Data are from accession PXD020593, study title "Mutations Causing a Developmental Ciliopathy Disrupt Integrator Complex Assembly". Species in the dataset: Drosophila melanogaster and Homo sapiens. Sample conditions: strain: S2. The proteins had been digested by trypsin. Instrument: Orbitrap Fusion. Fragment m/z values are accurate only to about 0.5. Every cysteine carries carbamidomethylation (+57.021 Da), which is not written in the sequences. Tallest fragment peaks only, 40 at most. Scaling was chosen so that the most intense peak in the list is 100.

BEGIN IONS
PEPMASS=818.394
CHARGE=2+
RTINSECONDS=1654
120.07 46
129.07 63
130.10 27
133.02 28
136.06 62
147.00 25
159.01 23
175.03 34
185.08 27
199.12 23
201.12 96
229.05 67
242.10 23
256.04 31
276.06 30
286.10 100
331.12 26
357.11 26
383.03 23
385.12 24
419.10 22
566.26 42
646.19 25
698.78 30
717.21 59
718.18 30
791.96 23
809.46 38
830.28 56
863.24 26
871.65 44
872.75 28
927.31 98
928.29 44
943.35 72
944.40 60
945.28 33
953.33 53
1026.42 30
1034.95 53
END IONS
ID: DCASCVLLATDVVGR (prob. 0.99)
PTMs: only the fixed ones
Molecular formula: C66H114N20O24S2
Theoretical neutral mass: 1634.7756 Da
Intensity explained: 22%
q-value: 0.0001
Order not shown by the fragments: D1-C2, A3-V6, T10-V12, V13-G14
Peaks accounted for:
943.35	y(9)
717.21	y(7)
830.28	y(8)
809.46	precursor-H2O++
175.03	y(1)
718.18	y(7) 13C
276.06	b(2)
331.12	y(3)
646.19	y(6)